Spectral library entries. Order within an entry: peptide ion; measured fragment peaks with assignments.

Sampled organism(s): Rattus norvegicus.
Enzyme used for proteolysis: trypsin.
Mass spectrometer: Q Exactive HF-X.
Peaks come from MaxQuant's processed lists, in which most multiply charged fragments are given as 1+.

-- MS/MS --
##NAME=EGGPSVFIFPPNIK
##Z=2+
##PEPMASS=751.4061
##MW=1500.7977
"peak_mz","intensity","annotation"
"120.081","74","imm F"
"129.103","42","y_1-H2O"
"130.086","43","y_1-NH3"
"147.113","53","y_1"
"157.097","50","int. PS-CO"
"167.082","128","int. PS-H2O"
"173.094","37",""
"185.092","50","int. PS"
"198.087","32",""
"212.104","34","int. PN"
"217.134","34",""
"224.104","61","int. GPS-H2O"
"233.164","43",""
"242.115","31","int. GPS"
"261.162","37",""
"266.147","63",""
"284.164","37",""
"309.156","70","int. PPN"
"380.196","33",""
"382.176","32",""
"392.156","217",""
"394.247","48",""
"410.166","100","b_5-H2O"
"422.242","75","int. PPNI"
"440.250","72",""
"463.230","55",""
"464.220","31",""
"471.294","151","y_4"
"481.237","74",""
"491.225","87",""
"509.235","79","b_6-H2O"
"550.333","66",""
"551.322","50","y_5-NH3"
"568.344","1000","y_5"
"656.309","31","b_7-H2O"
"715.412","271","y_6"
"828.493","107","y_7"
"975.578","230","y_8"
"976.565","108",""
"1074.651","37","y_9"
Chance of being right: 0.99